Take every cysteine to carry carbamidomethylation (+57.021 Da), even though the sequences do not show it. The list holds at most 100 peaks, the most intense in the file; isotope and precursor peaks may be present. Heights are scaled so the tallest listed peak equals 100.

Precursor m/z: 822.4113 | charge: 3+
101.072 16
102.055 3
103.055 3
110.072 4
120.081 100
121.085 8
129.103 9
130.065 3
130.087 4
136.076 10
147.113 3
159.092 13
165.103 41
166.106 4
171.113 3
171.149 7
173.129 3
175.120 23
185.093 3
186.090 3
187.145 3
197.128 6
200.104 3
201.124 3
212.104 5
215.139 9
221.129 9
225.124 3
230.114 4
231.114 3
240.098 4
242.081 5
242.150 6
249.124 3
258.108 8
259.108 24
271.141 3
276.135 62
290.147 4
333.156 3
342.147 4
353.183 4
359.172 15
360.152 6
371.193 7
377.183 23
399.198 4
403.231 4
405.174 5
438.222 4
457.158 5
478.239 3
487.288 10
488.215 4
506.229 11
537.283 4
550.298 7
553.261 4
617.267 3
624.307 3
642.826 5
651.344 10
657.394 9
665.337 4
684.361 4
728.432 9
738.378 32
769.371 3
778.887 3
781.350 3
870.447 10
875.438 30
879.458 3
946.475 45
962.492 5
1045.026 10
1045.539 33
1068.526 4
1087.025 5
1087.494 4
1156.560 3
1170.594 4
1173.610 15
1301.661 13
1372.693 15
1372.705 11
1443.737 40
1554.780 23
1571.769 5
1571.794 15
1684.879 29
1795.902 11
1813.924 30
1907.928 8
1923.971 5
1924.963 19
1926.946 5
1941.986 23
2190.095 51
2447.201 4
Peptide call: FQTFQELQAAQQVAHSTFLDR (99%)
Mods: none
Elemental formula: C110H165N31O34
Precursor error: -0.6 ppm
Explained intensity: 75%
Bond coverage: 19 of 20
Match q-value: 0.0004
Species: Trypanosoma brucei
Order taken from the database: F1-Q2
Ions assigned:
101.072: immonium Q
102.055: immonium E
110.072: immonium H
120.081: immonium F
121.085: immonium F M+1
171.113: int. VA
175.120: y1
200.104: int. QA
212.104: int. QT-H2O
221.129: int. TF-CO
230.114: int. QT
231.114: int. TF-H2O
240.098: int. QE-H2O
242.150: int. LQ
249.124: int. TF
258.108: int. QE
259.108: b2-NH3
271.141: int. QAA
276.135: b2
290.147: y2
353.183: int. QEL-H2O
359.172: b3-H2O
360.152: b3-NH3
371.193: int. QEL
377.183: b3
399.198: int. QAAQ
403.231: y3
405.174: int. FQE
438.222: y7 2+
506.229: int. TFQE
550.298: y4
642.826: y11-NH3 2+
651.344: y5
738.378: y6
781.350: b6
875.438: y7
946.475: y8
962.492: y17-H2O 2+
1045.026: y18 2+
1045.539: y9
1173.610: y10
1301.661: y11
1372.693: y12
1443.737: y13
1554.780: y14-NH3
1571.794: y14
1684.879: y15
1795.902: y16-H2O
1813.924: y16
1923.971: y17-H2O
1924.963: y17-NH3
1941.986: y17
2190.095: y19

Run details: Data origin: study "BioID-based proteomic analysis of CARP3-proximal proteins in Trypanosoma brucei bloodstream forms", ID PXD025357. Organism: Trypanosoma brucei. Experimental condition: material: cells; time: bloodstream form. The digesting enzyme was trypsin. Instrument used: Q Exactive. Fragment m/z values are singly charged equivalents where a charge could be assigned, and as recorded otherwise.